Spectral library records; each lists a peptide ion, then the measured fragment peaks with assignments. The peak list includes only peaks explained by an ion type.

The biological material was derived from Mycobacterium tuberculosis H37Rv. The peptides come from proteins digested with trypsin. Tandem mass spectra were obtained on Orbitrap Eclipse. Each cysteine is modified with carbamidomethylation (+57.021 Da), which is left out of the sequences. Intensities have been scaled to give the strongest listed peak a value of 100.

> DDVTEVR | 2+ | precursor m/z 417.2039
MZ=158.092|INT=17 y1-NH3
MZ=175.119|INT=63 y1
MZ=203.066|INT=18 a2
MZ=231.061|INT=16 b2
MZ=274.188|INT=51 y2
MZ=403.231|INT=24 y3
MZ=487.258|INT=9 y4-NH3
MZ=504.278|INT=100 y4
MZ=603.350|INT=36 y5
Estimated probability: 99%

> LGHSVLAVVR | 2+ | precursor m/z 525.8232
MZ=110.071|INT=55 imm(H)
MZ=175.119|INT=59 y1
MZ=308.172|INT=25 b3
MZ=431.767|INT=37 y8-H2O^2+
MZ=440.773|INT=58 y8^2+
MZ=444.296|INT=16 y4
MZ=469.284|INT=15 y9^2+
MZ=516.821|INT=25 precursor-H2O^2+
MZ=557.379|INT=32 y5
MZ=656.448|INT=45 y6
MZ=743.479|INT=100 y7
Estimated probability: 99%

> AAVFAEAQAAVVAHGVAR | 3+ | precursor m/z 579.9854
MZ=115.087|INT=31 a2
MZ=120.081|INT=58 imm(F)
MZ=143.081|INT=30 b2
MZ=143.118|INT=52 int. AV-CO
MZ=171.113|INT=63 int. AV
MZ=191.118|INT=33 int. FA-CO
MZ=200.103|INT=28 int. AQ
MZ=201.087|INT=31 int. AE
MZ=219.113|INT=27 int. FA
MZ=242.150|INT=86 b3
MZ=271.141|INT=28 int. AQA
MZ=402.248|INT=32 y4
MZ=539.305|INT=46 y5
MZ=575.330|INT=35 y12^2+
MZ=610.346|INT=83 y6
MZ=675.371|INT=35 y14^2+
MZ=709.413|INT=100 y7
MZ=748.900|INT=21 y15^2+
MZ=749.403|INT=23 y15^2+ iso1
MZ=808.481|INT=73 y8
MZ=879.518|INT=89 y9
MZ=950.553|INT=90 y10
MZ=1078.613|INT=28 y11
MZ=1149.655|INT=21 y12
Estimated probability: 99%

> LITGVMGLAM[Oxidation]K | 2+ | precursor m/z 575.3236
MZ=129.102|INT=24 y1-H2O
MZ=130.086|INT=11 y1-NH3
MZ=147.113|INT=16 y1
MZ=199.180|INT=100 a2
MZ=227.175|INT=23 b2
MZ=258.146|INT=15 int. TGV
MZ=294.150|INT=13 y2
MZ=365.185|INT=10 y3
MZ=471.294|INT=14 y5-CH4SO
MZ=535.292|INT=20 y5
MZ=602.336|INT=29 y6-CH4SO
MZ=666.330|INT=28 y6
MZ=765.401|INT=10 y7
MZ=822.421|INT=28 y8
MZ=859.474|INT=65 y9-CH4SO
MZ=923.472|INT=56 y9
Estimated probability: 99%